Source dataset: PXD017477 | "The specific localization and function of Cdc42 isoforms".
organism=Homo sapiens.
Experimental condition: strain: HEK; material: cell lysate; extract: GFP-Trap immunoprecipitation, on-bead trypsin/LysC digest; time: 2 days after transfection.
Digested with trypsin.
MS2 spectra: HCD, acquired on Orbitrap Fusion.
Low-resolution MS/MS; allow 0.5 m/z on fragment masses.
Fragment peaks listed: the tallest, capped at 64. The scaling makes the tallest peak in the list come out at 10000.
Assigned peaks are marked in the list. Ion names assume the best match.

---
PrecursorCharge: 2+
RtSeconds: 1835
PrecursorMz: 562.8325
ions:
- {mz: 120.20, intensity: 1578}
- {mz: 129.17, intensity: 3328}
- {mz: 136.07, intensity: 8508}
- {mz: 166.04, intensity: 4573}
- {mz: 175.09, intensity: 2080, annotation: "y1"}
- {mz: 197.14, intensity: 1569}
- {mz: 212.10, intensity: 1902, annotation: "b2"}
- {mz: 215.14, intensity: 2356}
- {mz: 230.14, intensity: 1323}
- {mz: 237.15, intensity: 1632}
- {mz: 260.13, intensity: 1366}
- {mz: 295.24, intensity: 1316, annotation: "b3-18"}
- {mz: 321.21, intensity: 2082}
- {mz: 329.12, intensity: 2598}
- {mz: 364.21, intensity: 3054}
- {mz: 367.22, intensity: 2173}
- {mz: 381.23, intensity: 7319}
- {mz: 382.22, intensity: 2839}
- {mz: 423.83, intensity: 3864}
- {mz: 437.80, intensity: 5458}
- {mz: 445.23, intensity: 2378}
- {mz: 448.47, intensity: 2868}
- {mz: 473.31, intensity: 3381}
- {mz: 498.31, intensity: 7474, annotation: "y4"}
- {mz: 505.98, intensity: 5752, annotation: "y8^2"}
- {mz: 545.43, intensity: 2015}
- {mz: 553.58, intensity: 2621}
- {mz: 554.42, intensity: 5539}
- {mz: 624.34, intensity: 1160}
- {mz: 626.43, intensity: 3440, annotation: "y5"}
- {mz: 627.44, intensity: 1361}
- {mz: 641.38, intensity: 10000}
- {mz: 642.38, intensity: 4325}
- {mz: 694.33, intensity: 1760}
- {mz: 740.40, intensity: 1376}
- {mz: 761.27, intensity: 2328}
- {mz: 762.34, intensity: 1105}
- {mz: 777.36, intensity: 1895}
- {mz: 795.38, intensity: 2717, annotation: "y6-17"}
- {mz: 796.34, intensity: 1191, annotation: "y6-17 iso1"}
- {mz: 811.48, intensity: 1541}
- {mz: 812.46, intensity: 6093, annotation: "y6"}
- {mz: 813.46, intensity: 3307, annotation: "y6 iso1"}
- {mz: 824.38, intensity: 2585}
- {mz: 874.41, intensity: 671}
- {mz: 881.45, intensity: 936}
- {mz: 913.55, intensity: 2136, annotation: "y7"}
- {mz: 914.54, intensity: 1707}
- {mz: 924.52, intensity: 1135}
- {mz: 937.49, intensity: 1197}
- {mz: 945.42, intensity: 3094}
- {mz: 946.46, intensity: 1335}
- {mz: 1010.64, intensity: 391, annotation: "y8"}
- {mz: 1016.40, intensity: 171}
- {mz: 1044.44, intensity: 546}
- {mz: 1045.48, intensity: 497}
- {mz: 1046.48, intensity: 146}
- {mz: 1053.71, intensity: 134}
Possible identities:
#1 NPTWKPLIR: 0.99
Modified residues: none
Intensity explained: 25%
Cleavages seen: 6 of 8
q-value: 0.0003
Protein: HEAT repeat-containing protein 3 (HEATR3, Q7Z4Q2)
Protein positions: 449-457
Taxon: Homo sapiens
Neutral mass: 1123.650 Da